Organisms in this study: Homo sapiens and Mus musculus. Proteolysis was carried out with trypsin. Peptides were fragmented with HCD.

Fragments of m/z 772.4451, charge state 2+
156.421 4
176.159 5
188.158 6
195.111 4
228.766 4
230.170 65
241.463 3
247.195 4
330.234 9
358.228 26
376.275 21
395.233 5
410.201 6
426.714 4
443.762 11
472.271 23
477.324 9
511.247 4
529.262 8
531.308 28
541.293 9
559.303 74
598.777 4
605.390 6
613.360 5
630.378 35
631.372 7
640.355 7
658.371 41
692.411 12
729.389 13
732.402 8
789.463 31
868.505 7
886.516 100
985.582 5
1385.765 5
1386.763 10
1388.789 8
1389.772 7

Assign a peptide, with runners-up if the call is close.
(+229.16)-QNSVPPSQTK(+229.16)
Match confidence: confident
Competing matches: none

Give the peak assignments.
| m/z | ion |
|---|---|
| 195.111 | PP internal |
| 230.170 | whole tag |
| 330.234 | a1 |
| 358.228 | b1 |
| 376.275 | y1 |
| 395.233 | y5^2 |
| 410.201 | PPSQ internal |
| 443.762 | y6^2 |
| 472.271 | b2 |
| 477.324 | y2 |
| 511.247 | PPSQT internal |
| 531.308 | a3 |
| 541.293 | b3-H2O |
| 559.303 | b3 |
| 630.378 | a4 |
| 640.355 | b4-H2O |
| 658.371 | b4 |
| 692.411 | y4 |
| 789.463 | y5 |
| 868.505 | y6-H2O |
| 886.516 | y6 |
| 985.582 | y7 |

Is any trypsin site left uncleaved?
Zero missed sites.

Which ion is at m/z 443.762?
m/z 443.762 = y6^2; the last 6 residues (PPSQTK), charge 2+.

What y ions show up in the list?
y1, y2, y4, y5, y6 and y7.

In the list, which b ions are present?
b1, b2, b3 and b4.